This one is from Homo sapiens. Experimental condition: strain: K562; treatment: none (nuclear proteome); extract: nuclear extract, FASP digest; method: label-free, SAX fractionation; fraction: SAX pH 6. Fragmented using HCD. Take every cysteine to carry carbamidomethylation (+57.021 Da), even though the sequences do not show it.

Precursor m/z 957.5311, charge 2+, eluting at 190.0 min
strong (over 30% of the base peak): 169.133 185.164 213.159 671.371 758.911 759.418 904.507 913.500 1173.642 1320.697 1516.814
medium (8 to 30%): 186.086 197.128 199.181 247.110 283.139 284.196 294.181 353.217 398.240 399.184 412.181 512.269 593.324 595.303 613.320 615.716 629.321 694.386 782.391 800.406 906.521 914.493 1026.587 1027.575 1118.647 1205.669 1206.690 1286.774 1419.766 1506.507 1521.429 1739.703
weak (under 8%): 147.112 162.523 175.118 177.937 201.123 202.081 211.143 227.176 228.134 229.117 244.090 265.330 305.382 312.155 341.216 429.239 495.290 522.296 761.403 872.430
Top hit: VIANPVN[Deamidated]STIPITAEVFK, very strong, 99%
Modified residues: deamidation on N7 | Molecular formula: C88H144N20O27 | Monoisotopic mass: 1913.0510 Da | Error: -1.7 ppm | Bonds covered: 13 of 17 | Protein match: Malate dehydrogenase, mitochondrial (MDH2, P40926) | Precursor neutral mass: 1913.048 Da | Order not shown by the fragments: V1-I2, T9-I10, P11-I12, E15-V16
Fragment matches: 147.112: y1 +K, 294.181: y2 +F, 522.296: y4 +EV, 593.324: y5 +A, 694.386: y6 +T, 904.507: y8 +PI, 1118.647: y10 +TI, 1205.669: y11 +S, 1320.697: y12 +N[Deamidated], 1419.766: y13 +V, 1516.814: y14 +P, 758.911: y14(2+), 213.159: b2 +VI, 284.196: b3 +A, 398.240: b4 +N, 495.290: b5 +P, 185.164: a2, 169.133: internal-PV-CO, 186.086: internal-AN, 197.128: internal-PV, 201.123: internal-EV-CO, 211.143: internal-IP, 229.117: internal-EV, 283.139: internal-ANP, 312.155: internal-PVN[Deamidated], 399.184: internal-PVN[Deamidated]S, 512.269: internal-PITAE, 613.320: internal-PVN[Deamidated]STI, 759.418: y14(2+) M+1